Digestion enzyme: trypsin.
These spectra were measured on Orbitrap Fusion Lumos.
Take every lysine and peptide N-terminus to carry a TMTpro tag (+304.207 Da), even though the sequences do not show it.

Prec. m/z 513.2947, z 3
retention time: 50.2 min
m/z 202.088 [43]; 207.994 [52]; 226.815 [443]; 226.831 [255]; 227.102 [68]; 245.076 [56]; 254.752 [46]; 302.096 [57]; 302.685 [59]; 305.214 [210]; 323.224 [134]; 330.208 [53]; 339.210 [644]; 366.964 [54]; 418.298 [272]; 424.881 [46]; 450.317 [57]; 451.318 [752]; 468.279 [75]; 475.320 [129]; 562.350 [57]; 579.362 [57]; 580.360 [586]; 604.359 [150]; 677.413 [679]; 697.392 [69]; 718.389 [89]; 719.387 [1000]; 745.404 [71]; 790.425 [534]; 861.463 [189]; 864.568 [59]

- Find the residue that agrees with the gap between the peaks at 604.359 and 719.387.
  Observed difference: 115.028. Matching residue: aspartate (D). Residue mass: 115.027.

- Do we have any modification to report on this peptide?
  Modified: yes (deamidation on Q3).

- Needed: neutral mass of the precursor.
  1536.862 Da; that is (m/z − 1.00728) times 3.

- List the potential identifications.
  LGQ(deam)DAAPEK - 0.99

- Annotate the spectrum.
  b4 = 719.387; y1 = 451.318; y3 = 677.413; y3++ = 339.210; y2 = 580.360; b5 = 790.425; b1 = 418.298; intact tag = 305.214; b6 = 861.463; b3 = 604.359; b2 = 475.320; internal PE = 227.102; internal GQ(deam)D = 302.096; y2-H2O = 562.350; internal Q(deam)D = 245.076; y3-H2O++ = 330.208

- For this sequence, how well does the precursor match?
  Against the calculated m/z of 513.2954, the error is -1.4 ppm.

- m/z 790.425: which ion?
  m/z 790.425, ion b5, the first 5 residues (LGQDA), charge 1+.

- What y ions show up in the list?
  y1, y2 and y3.